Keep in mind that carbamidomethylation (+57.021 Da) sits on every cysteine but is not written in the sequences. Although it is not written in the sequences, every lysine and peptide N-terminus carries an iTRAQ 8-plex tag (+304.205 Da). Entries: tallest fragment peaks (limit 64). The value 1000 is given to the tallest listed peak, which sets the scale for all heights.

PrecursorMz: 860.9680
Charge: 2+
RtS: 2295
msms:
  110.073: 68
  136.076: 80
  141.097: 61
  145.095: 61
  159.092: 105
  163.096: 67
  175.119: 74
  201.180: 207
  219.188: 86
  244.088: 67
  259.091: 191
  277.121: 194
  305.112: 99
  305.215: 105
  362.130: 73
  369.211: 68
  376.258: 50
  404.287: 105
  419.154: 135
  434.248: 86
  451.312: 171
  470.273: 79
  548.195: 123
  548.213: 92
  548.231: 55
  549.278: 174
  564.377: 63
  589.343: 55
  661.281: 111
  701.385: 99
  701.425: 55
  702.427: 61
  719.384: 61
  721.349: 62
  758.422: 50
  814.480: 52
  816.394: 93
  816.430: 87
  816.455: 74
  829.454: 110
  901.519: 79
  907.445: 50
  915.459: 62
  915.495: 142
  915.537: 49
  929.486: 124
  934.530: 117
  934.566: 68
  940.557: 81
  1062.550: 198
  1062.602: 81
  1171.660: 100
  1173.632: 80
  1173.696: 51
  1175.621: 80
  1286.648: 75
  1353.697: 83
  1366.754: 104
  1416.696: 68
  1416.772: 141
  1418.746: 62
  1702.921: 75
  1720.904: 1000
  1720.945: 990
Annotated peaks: W immonium 159.092, y1 175.119, b1 434.248, b2 549.278, y7 814.480, y8 901.519, y11 1171.660
Candidate: EDGNVSLIGLWGR as its M+1 isotope 0.45
Neutral mass: 1719.921 Da (M+1 peak)

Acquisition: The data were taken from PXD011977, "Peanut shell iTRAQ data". Sample species: Arachis hypogaea. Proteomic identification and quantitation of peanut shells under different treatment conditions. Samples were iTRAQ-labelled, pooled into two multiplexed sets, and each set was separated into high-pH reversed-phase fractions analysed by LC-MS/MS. Conditions of this sample: run type: fraction series; material: shell; extract: high-pH reversed-phase peptide fraction; itraq channels: mixed treatment conditions. Digestion of the proteins employed trypsin. For these measurements the instrument was TripleTOF 5600.